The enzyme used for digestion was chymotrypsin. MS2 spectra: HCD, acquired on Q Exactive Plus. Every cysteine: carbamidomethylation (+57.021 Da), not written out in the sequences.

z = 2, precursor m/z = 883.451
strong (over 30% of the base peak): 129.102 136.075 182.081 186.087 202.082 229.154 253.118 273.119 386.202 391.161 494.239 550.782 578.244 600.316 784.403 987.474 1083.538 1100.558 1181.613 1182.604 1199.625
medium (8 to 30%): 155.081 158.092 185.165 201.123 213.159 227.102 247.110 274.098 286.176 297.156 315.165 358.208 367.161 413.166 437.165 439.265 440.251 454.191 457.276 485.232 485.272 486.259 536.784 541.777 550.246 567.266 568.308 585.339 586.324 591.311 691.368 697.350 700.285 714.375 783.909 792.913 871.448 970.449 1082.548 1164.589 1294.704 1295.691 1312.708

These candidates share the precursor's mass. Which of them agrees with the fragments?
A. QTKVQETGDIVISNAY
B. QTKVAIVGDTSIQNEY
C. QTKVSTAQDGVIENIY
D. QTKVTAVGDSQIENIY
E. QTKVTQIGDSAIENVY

A, that is, QTKVQETGDIVISNAY. Matched b and y ions: 16 for A, 4 for B, 4 for C, 4 for D and 5 for E.

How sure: almost certain
Fragment matches: 273.12 SNA internal | 202.08 SN internal | 550.78 b10++ | 1199.63 b11+ | 253.12 y2+ | 494.24 b9++ | 600.32 b11++ | 784.40 b15-NH3++ | 186.09 NA internal | 386.20 ISNA internal | 987.47 b9+ | 1100.56 b10+ | 1182.60 b11-NH3+ | 182.08 y1+ | 136.08 imm Y | 1083.54 b10-NH3+ | 1181.61 b11-H2O+ | 783.91 b15-H2O++ | 541.78 b10-H2O++ | 1312.71 b12+ | 454.19 y4+ | 970.45 b9-NH3+ | 437.17 y4-NH3+ | 591.31 b11-H2O++ | 158.09 NA-CO internal | 315.17 ISN internal | 457.28 b4+ | 440.25 b4-NH3+ | 550.25 y5-NH3+ | 1082.55 b10-H2O+ | 367.16 y3+ | 1295.69 b12-NH3+ | 792.91 b15++ | 213.16 IV internal | 185.17 IV-CO internal | 1294.70 b12-H2O+ | 714.38 b6+ | 358.21 b3+ | 201.12 IS internal | 697.35 b6-NH3+ | 585.34 b5+ | 485.27 KVQE internal | 485.23 b9-H2O++ | 297.16 ISN-H2O internal | 568.31 b5-NH3+ | 691.37 b13-H2O++ | 439.27 b4-H2O+